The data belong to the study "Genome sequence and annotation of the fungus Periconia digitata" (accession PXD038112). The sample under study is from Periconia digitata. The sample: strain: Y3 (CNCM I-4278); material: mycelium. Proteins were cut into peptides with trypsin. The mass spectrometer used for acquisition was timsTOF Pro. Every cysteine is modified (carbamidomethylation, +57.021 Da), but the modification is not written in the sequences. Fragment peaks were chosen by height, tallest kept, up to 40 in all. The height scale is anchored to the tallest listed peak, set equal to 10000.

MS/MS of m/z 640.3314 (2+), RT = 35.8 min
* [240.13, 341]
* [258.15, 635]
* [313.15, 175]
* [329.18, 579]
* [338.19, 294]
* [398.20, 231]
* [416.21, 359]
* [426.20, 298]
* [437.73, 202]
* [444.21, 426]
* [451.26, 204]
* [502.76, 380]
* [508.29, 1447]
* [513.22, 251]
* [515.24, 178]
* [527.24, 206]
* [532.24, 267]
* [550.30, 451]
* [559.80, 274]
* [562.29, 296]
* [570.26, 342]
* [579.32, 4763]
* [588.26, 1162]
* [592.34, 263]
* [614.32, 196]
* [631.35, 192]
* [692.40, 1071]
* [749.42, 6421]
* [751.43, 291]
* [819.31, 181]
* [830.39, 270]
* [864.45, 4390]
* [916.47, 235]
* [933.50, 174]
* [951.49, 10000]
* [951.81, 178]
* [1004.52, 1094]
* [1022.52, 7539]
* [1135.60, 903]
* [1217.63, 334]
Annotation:
y4: 508.29
y5 +A: 579.32
y6 +I: 692.40
y7 +G: 749.42
y8 +D: 864.45
y9 +S: 951.49
y10 +A: 1022.52
y11 +L: 1135.60
b2 +(+43.01)-TL: 258.15
b3 +A: 329.18
b4 +S: 416.21
b6 +DG: 588.26
y5-17: 562.29
y10-18: 1004.52
y10-18^2+: 502.76
y11-17^2+: 559.80
b4-18: 398.20
b5-18: 513.22
b6-18: 570.26
Proposed peptide: (+43.01)-TLASDGIAGLYR (prob. 85%)
Modified residues: carbamylation on the N-terminus | Formula: C55H90N16O19 | Monoisotopic mass: 1278.6568 Da | Mass error: -6.7 ppm | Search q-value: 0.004 | Protein's organism: Periconia digitata | Residues whose order the peaks leave open: G9-R12